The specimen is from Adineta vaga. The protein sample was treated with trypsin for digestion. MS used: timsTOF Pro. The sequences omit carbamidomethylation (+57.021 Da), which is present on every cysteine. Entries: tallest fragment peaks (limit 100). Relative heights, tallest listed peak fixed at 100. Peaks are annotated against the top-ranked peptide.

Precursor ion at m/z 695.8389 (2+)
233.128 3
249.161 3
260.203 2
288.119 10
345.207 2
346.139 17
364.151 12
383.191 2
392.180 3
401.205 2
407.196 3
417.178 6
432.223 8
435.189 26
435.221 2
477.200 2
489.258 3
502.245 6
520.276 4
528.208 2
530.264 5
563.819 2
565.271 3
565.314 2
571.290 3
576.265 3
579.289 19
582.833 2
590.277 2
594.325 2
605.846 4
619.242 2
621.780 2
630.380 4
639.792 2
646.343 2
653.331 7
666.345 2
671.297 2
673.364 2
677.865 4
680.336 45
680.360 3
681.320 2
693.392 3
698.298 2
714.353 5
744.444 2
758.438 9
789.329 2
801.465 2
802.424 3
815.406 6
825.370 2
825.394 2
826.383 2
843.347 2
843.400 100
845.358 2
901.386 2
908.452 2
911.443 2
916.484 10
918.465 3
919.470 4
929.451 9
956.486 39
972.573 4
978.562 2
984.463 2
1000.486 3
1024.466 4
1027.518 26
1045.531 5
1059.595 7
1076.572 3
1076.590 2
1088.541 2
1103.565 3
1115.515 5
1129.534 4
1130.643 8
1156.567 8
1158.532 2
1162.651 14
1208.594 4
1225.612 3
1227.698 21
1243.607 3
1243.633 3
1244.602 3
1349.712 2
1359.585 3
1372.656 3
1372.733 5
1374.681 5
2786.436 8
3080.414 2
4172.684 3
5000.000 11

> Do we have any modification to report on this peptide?
No modifications to list.

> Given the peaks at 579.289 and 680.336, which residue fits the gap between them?
The observed gap, 101.047, agrees with the residue mass of threonine (T), 101.048.

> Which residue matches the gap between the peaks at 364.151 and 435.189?
Subtraction gives 71.038, which matches the residue mass of alanine (A) (71.037).

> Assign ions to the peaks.
y3 432.223, y4 579.289, y5 680.336, y6 843.400, y7 956.486, y8 1027.518, y9 1156.567, y10 1243.607, b3 364.151, b4 435.189, y6-H2O 825.394, y6-NH3 826.383, b3-H2O 346.139, b4-H2O 417.178, b5-H2O 530.264, a4 407.196, SEA internal 288.119, SEAI internal 401.205, y10 13C 1244.602

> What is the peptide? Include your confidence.
FSEAIYTFQER - confident, 99%
Probably mixed in: YPASTIQILGAEK (2+, m/z 695.89): y6 630.380, y7 758.438, y9 972.573, y11 1130.643, y12 1227.698